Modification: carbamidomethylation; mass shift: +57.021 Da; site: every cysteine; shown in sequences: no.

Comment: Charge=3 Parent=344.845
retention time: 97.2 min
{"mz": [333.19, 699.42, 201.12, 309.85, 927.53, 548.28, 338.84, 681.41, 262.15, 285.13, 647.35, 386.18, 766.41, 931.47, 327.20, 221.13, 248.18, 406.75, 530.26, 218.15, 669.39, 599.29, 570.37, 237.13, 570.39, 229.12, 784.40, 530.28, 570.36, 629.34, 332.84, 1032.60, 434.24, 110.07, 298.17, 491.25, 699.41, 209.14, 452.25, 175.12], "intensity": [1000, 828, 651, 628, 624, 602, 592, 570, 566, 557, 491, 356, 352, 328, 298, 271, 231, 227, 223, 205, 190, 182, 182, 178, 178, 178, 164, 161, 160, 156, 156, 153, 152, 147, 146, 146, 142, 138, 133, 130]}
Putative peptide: TFHVGGTASR
Assignment confidence: 0.99
Not ruled out: none
Mods: none
Elemental formula: C44H69N15O14
From protein: Bifunctional DNA-directed RNA polymerase subunit beta-beta' (rpoBC, O25806)
Measured neutral mass: 1031.513 Da
Order taken from the database: none
Fragment annotation: immonium H 110.07; y1 175.12; internal HV-CO 209.14; a2 221.13; internal HV 237.13; y2 262.15; y3 333.19; precursor-H2O^3 338.84; b3 386.18; y4 434.24; y5 491.25; y6-H2O 530.26; y6 548.28; b6 599.29; y7-H2O 629.34; y7 647.35; y8-H2O 766.41; y8 784.40; y9 931.47

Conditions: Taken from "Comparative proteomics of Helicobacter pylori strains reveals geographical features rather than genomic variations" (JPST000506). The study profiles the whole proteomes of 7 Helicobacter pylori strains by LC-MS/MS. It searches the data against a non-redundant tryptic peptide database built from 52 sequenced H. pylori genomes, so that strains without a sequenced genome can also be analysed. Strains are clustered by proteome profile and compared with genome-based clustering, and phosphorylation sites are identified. Conditions of this sample: organism: Helicobacter pylori. Proteins were subjected to digestion with trypsin.